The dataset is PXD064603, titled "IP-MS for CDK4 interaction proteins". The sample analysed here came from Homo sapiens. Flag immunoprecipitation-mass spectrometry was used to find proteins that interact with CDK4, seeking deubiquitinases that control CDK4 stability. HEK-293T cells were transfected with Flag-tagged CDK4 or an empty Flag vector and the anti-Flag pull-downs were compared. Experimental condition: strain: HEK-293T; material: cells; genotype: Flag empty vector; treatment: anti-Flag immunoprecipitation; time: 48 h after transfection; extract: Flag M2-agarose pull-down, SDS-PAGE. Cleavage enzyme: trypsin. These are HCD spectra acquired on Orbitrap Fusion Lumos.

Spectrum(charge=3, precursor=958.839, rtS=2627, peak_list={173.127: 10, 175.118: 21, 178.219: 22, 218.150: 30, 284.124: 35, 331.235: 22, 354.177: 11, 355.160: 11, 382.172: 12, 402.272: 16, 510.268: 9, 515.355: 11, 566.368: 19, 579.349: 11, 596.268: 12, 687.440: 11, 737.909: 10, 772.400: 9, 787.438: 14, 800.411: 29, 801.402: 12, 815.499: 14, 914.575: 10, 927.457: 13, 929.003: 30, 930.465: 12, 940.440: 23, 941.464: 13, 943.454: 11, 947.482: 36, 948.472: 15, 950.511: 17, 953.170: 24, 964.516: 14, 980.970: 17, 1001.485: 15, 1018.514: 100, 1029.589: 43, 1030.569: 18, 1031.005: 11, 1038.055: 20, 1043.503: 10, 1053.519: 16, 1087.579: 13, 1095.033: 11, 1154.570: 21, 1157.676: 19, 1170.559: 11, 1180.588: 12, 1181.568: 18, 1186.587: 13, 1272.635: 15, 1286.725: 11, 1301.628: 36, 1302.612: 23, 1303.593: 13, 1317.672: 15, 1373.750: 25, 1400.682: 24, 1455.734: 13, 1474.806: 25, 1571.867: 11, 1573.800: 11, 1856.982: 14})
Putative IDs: {"KLGNNC(pam)VFAPADVTSEKDVQTALALAK": "75%", "anything else": "25%"}
Matched peaks: 218.150 [y2] | 284.124 [internal PAD] | 331.235 [y3] | 355.160 [internal APAD] | 402.272 [y4] | 510.268 [b5-NH3] | 515.355 [y5] | 579.349 [y11^2] | 687.440 [y7] | 737.909 [y14^2] | 787.438 [y15^2] | 800.411 [b7] | 815.499 [y8] | 914.575 [y9] | 929.003 [y18^2] | 930.465 [b8-NH3] | 947.482 [b8] | 953.170 [precursor-NH3^3] | 964.516 [y19^2] | 980.970 [b18^2] | 1001.485 [b9-NH3] | 1018.514 [b9] | 1029.589 [y10] | 1038.055 [y20^2] | 1087.579 [y21^2] | 1157.676 [y11] | 1180.588 [b22^2] | 1186.587 [b11] | 1272.635 [b24^2] | 1286.725 [y12] | 1301.628 [b12] | 1373.750 [y13] | 1400.682 [b13] | 1474.806 [y14] | 1856.982 [y18]